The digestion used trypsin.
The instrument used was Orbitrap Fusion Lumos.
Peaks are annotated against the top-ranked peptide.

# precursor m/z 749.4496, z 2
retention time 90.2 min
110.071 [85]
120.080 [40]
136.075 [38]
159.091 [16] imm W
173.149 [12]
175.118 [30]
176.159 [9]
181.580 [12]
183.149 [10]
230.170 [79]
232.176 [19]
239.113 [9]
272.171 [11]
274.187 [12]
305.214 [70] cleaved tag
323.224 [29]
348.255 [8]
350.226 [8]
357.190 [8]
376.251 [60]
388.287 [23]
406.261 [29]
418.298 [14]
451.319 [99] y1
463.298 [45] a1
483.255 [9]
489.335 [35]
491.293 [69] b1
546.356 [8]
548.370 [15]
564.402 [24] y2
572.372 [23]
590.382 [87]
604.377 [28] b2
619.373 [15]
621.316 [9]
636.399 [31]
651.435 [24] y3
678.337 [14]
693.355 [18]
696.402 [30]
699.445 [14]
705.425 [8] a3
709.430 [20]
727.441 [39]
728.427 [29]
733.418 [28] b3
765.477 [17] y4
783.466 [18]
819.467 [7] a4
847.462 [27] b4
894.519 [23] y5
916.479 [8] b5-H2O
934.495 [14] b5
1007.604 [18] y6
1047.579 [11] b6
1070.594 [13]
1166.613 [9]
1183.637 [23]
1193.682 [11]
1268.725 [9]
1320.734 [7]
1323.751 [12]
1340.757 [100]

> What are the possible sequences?
[TMTpro]-WLENSLK[TMTpro]
Certainty: 0.99

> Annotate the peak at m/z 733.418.
m/z 733.418 is assigned as b3, that is, the first 3 residues (WLE), charge 1+.

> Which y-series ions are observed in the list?
y1, y2, y3, y4, y5 and y6.